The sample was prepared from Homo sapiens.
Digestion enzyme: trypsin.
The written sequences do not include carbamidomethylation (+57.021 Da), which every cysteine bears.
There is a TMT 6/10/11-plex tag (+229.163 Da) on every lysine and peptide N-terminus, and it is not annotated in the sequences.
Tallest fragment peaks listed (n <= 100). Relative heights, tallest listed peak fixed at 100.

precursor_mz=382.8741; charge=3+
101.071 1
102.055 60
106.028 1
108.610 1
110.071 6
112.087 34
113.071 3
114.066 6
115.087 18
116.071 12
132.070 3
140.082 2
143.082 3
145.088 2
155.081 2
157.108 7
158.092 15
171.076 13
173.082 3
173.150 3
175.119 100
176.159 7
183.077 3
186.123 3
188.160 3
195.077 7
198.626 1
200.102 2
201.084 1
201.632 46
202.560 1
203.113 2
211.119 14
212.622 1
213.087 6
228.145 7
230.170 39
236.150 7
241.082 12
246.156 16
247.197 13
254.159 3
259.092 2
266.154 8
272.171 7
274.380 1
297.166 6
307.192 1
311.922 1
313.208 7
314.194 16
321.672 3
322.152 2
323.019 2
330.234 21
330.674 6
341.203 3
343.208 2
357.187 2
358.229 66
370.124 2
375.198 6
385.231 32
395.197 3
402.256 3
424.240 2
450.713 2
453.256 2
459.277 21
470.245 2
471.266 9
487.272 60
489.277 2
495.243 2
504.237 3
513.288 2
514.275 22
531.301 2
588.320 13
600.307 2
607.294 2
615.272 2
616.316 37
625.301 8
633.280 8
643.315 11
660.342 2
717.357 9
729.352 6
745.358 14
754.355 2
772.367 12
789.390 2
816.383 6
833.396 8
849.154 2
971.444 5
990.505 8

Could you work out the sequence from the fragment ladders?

Precursor m/z 382.8741, charge 3+, neutral mass 1145.600 Da.

y series, C-terminal residue first, counted from water plus a proton (19.018):
y1 175.119: +156.101 = R
y3 402.256: +227.137 = a gap, perhaps A + R, or L/I + N, or Q + V
y4 531.301: +129.045 = E
y5 660.342: +129.041 = E
y6 789.390: +129.048 = E
From: last y ion; to: whole peptide (MH+); difference: 357.22 = Q with the terminal +229.16

Take a proton (1.007) as the start and read the b series from the N-terminus:
b1 358.229: +357.222 = Q with the terminal +229.16
b2 487.272: +129.043 = E
b3 616.316: +129.044 = E
b4 745.358: +129.042 = E
From: last b ion; to: whole peptide (MH+ - H2O); difference: 383.24 = residues left unassigned

Sequence with mass gaps: QEEE{227.137}R.

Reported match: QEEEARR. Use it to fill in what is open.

227.137 Da is AR, whose residues add up to 227.138.
Total: 1145.599 Da calculated, 1145.600 Da from the precursor.

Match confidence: 0.98
Labelled peaks:
m/z 101.071: Imm-Q
m/z 102.055: Imm-E
m/z 112.087: Imm-R-NH3
m/z 157.108: y1-H2O
m/z 158.092: y1-NH3
m/z 175.119: y1
m/z 201.632: y3++
m/z 228.145: int. AR
m/z 230.170: intact tag
m/z 241.082: int. EE-H2O
m/z 259.092: int. EE
m/z 266.154: y4++
m/z 313.208: y2-H2O
m/z 314.194: y2-NH3
m/z 321.672: y5-H2O++
m/z 330.234: a1
m/z 330.674: y5++
m/z 357.187: int. EAR
m/z 358.229: b1
m/z 385.231: y3-NH3
m/z 395.197: y6++
m/z 402.256: y3
m/z 459.277: a2
m/z 470.245: b2-NH3
m/z 487.272: b2
m/z 513.288: y4-H2O
m/z 514.275: y4-NH3
m/z 531.301: y4
m/z 588.320: a3
m/z 616.316: b3
m/z 643.315: y5-NH3
m/z 660.342: y5
m/z 717.357: a4
m/z 745.358: b4
m/z 789.390: y6